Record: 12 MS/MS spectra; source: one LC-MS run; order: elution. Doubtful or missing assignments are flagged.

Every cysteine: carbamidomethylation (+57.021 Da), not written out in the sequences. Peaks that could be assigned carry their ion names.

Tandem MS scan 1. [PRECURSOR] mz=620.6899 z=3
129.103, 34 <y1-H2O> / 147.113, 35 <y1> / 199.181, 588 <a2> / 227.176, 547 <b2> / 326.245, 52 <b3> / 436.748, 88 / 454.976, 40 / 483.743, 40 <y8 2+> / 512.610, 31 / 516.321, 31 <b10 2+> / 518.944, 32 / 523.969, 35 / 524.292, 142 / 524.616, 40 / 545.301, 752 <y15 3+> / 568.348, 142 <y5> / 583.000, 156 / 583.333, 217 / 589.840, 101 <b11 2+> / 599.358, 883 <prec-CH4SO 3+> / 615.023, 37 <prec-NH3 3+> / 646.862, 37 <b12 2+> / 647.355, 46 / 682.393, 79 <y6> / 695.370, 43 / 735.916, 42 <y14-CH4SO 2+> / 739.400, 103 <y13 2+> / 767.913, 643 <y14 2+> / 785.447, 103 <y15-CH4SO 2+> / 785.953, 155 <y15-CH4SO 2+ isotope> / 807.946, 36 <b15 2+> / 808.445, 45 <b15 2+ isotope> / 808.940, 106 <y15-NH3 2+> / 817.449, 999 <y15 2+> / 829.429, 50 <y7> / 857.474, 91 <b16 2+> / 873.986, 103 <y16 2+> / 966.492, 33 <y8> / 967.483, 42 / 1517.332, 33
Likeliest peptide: LLVGGKLNVHM(ox)NPPQVK (99%)
Modifications: oxidation on M11
Measured neutral mass: 1859.048 Da

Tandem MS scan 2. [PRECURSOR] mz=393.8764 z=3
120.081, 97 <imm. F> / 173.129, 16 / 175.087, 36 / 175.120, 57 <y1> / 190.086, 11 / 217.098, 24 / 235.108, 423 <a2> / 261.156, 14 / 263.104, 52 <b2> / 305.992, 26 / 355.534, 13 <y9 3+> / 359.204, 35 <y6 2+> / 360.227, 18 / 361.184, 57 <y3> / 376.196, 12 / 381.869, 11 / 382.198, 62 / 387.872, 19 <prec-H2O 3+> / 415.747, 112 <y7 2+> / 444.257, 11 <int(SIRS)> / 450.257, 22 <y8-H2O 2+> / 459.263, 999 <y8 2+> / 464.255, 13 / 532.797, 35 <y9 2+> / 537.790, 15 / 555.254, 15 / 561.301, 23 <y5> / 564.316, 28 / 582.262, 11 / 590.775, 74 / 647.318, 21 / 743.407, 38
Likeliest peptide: DFSIRSLADR (99%)
Modifications: none
Measured neutral mass: 1178.607 Da

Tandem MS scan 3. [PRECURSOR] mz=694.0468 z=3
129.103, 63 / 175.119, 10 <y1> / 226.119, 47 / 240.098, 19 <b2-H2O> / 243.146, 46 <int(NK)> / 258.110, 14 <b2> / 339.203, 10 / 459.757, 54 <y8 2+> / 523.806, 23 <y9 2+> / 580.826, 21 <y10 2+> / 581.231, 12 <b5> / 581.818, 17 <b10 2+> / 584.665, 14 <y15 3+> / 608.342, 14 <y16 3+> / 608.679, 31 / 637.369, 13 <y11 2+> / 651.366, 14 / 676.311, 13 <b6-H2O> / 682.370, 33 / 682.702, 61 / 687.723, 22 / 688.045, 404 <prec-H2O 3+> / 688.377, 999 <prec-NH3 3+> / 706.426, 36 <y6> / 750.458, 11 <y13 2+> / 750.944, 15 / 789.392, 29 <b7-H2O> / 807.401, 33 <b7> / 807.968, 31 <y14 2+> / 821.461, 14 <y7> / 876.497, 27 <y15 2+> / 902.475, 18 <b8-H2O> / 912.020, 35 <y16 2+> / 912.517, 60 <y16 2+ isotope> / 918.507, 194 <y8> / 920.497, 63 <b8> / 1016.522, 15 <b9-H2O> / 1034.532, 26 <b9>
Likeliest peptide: Q(deam)QAHDLLINKPDGTFLLR (85%); or QQ(deam)AHDLLINKPDGTFLLR (15%)
These differ only in where the modification sits.
Modifications: deamidation on Q1
Measured neutral mass: 2079.119 Da

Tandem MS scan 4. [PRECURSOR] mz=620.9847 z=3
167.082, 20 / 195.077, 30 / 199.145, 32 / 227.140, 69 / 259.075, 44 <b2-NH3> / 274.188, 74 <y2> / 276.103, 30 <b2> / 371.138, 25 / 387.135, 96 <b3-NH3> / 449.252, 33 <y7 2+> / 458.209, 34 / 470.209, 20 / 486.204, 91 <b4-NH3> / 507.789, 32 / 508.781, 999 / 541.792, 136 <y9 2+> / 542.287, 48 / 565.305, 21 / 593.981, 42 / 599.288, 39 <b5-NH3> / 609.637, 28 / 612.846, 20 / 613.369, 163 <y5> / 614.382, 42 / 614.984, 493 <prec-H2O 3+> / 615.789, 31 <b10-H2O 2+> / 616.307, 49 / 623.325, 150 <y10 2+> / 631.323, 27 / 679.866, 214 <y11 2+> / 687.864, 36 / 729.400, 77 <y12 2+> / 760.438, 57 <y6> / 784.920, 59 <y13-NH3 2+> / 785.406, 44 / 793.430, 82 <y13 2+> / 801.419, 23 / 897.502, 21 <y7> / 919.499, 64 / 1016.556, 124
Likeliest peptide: QM(ox)QVLYGQHFPIEVR (99%)
Modifications: oxidation on M2
Measured neutral mass: 1859.932 Da

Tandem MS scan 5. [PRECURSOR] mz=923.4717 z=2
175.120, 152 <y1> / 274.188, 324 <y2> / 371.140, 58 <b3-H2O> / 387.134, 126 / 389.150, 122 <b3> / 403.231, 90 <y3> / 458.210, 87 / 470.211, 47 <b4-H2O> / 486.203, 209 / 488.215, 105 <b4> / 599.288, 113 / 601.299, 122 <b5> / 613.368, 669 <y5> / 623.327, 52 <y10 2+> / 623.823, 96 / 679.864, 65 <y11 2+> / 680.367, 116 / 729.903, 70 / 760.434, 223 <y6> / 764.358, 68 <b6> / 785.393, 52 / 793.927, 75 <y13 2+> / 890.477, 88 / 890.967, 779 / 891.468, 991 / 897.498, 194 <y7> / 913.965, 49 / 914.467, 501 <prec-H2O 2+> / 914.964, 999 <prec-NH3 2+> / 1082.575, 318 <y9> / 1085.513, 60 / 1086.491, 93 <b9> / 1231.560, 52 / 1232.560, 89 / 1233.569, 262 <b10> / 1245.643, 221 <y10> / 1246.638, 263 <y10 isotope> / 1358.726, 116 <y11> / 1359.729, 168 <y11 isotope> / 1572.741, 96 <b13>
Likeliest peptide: QMQ(deam)VLYGQHFPIEVR (85%); or Q(deam)MQVLYGQHFPIEVR (10%)
These differ only in where the modification sits.
Modifications: deamidation on Q3
Measured neutral mass: 1844.929 Da

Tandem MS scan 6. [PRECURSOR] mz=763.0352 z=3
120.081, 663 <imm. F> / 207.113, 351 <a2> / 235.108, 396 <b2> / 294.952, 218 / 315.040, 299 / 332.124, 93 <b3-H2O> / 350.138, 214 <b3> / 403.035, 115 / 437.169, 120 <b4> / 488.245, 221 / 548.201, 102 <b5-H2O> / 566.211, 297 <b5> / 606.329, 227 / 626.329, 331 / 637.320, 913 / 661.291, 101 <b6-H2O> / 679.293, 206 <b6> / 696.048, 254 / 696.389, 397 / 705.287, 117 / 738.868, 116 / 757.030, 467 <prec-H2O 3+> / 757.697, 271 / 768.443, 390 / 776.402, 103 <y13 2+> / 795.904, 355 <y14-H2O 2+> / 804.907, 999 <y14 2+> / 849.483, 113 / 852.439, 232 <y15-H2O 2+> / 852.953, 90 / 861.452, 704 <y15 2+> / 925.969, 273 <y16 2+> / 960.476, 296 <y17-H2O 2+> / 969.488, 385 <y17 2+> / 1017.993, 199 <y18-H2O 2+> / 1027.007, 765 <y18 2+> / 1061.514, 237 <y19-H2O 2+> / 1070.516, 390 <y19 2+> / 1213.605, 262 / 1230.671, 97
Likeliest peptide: FSDSEIGGITIAWKFDSQ(deam)ER (90%)
Modifications: deamidation on Q18
Measured neutral mass: 2286.084 Da

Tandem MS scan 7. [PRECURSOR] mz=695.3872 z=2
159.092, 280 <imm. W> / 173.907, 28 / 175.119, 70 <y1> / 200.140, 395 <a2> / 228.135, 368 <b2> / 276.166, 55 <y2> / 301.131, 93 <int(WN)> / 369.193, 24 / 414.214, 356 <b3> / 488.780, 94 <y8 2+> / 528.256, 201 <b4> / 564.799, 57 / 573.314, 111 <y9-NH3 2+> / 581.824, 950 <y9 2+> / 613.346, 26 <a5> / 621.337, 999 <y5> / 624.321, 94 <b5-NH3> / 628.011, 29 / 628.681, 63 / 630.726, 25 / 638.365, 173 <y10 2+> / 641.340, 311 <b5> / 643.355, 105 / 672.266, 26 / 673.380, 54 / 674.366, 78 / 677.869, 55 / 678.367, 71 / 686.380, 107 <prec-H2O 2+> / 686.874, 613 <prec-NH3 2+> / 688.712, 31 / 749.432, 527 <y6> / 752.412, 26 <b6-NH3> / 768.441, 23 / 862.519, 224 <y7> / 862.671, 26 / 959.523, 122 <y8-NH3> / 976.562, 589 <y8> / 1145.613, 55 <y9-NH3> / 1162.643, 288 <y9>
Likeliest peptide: NLWNLKPFTTR (99%)
Modifications: none
Measured neutral mass: 1388.760 Da

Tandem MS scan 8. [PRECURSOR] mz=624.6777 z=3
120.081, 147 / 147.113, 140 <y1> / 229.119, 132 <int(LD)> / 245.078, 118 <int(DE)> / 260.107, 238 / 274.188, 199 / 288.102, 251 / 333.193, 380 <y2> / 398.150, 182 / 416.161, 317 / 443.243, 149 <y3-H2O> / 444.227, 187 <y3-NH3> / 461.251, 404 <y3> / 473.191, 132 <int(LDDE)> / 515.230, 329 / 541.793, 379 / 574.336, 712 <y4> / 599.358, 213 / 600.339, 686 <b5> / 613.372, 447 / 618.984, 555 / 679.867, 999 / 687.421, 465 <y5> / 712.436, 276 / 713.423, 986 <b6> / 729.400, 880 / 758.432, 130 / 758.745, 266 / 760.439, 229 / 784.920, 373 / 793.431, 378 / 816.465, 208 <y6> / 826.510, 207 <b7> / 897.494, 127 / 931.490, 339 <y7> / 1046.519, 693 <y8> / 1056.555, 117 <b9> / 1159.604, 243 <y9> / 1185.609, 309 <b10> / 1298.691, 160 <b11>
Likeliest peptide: KQ(deam)QTIILDDELIQWK (60%); or KQQ(deam)TIILDDELIQWK (40%)
These differ only in where the modification sits.
Measured neutral mass: 1871.011 Da

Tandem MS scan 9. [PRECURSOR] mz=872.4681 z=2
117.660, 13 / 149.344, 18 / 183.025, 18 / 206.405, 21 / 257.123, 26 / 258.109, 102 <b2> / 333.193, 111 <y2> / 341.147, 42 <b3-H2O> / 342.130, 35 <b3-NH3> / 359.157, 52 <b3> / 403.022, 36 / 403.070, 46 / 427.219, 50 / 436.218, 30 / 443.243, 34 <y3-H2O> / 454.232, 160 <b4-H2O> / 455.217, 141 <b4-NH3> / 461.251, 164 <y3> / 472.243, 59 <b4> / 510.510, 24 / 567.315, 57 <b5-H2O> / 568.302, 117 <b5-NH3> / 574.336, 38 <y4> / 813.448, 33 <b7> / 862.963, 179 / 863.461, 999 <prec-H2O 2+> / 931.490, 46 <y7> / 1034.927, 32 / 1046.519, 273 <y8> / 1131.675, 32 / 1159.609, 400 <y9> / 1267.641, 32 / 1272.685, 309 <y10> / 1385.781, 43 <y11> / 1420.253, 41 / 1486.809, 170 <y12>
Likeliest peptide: QQ(deam)TIILDDELIQWK (95%)
Modifications: deamidation on Q2
Measured neutral mass: 1742.922 Da

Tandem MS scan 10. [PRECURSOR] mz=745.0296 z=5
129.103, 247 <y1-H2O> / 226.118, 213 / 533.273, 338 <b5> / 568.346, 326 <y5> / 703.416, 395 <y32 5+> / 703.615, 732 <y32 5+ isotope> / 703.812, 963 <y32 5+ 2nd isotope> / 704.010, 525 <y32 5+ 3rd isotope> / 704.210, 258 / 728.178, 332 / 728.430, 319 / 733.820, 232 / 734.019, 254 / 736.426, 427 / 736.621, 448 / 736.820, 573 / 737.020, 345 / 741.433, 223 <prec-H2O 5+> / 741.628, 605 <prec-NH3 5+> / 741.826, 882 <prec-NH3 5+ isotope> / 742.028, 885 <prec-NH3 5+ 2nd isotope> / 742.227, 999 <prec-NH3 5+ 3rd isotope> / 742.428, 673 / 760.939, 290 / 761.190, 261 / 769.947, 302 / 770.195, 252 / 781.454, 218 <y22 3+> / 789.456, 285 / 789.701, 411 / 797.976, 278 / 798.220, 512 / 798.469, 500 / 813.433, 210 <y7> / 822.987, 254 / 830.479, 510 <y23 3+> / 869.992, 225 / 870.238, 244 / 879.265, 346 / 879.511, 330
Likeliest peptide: (pyro)-QPPQVLKTQTKFAATVRLLVGGKLNVHMNPPQVK (60%)
Measured neutral mass: 3720.112 Da

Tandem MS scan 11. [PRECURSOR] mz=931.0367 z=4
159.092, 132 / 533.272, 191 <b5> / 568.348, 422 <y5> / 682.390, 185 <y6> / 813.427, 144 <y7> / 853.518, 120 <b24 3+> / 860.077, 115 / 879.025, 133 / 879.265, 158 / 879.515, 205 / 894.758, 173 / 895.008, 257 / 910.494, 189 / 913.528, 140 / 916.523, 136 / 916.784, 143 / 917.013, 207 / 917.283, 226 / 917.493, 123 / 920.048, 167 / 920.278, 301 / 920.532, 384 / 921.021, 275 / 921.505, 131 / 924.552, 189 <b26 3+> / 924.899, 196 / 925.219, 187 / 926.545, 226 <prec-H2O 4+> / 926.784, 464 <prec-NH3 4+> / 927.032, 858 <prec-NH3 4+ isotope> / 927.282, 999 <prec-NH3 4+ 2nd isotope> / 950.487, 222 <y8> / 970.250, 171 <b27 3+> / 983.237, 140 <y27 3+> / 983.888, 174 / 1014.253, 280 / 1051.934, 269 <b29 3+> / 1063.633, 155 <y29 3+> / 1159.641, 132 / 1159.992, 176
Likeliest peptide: (pyro)-QPPQVLKTQTKFAATVRLLVGGKLNVHMNPPQVK (60%)
Measured neutral mass: 3720.118 Da

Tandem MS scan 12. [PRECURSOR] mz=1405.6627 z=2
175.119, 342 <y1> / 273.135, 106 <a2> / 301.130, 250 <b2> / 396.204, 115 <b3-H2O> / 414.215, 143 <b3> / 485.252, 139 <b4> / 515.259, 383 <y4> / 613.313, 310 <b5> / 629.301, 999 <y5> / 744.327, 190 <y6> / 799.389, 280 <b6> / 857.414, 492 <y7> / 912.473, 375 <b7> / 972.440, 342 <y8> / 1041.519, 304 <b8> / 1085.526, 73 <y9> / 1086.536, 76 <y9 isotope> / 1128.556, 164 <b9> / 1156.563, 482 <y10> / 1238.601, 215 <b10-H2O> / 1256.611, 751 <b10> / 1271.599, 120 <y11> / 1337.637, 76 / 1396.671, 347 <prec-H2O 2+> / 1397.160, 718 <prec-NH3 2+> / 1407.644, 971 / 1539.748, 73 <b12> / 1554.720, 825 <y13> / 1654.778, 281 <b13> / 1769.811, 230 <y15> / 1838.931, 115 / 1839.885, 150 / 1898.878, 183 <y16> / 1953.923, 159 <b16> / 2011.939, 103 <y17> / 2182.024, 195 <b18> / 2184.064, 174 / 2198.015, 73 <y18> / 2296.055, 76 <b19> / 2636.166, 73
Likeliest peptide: HYLAQWIESQPWDAIDLDNPQDR (99%)
Modifications: none
Measured neutral mass: 2809.311 Da

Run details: Material from Homo sapiens was analysed. The sample was digested using trypsin. Tandem mass spectra were obtained by HCD.